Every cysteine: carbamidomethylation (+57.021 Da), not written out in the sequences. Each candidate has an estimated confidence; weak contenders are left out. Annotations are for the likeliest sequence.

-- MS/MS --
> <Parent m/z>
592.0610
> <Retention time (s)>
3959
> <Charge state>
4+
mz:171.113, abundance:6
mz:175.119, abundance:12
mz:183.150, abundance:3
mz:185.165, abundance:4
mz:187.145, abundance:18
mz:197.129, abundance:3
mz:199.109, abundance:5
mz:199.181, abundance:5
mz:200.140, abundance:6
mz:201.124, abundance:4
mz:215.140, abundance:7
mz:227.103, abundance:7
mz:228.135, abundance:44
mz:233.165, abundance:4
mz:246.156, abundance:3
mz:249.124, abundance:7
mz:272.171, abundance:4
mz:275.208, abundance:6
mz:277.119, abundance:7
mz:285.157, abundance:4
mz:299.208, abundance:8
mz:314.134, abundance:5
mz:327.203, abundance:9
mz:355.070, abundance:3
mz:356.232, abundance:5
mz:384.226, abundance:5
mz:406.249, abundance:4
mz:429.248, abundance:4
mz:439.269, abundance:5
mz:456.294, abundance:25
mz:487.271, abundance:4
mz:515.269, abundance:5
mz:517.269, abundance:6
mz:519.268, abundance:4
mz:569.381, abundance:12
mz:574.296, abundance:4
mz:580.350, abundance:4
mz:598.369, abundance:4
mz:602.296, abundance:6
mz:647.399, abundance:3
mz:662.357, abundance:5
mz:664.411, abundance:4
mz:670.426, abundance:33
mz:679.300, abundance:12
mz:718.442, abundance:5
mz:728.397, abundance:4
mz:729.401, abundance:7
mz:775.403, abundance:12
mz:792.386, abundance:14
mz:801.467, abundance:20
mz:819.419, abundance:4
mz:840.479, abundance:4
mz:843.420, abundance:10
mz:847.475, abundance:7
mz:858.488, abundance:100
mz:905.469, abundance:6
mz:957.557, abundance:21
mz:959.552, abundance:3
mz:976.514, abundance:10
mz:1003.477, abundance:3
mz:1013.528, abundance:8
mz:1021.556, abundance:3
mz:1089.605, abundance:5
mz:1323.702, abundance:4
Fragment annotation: 275.208 y2 | 406.249 y3 | 647.399 y5 | 718.442 y6 | 847.475 y7 | 976.514 y8 | 1089.605 y9 | 1323.702 y11 | 662.357 y11++ | 775.403 y13++ | 517.269 y13+++ | 215.140 b2 | 729.401 b7 | 1003.477 y18-NH3++ | 197.129 b2-H2O | 580.350 b6-H2O | 187.145 a2
Match: TLKPGTMSPESFLEEAQIMKK
Confidence: high
PTMs: none
Chemical formula: C104H173N25O33S2
Share of listed intensity explained: 19%
Bonds covered: 11 of 20
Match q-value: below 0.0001

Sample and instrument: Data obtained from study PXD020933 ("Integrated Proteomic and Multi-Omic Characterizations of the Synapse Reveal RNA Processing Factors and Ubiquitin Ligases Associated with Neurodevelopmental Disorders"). Species listed for the study: Homo sapiens and Mus musculus. Sample conditions: strain: hiPSC-derived induced neurons; material: induced neurons; time: 3 weeks; extract: postsynaptic density fraction. The digestion used trypsin. MS/MS on Q Exactive, fragmentation by HCD.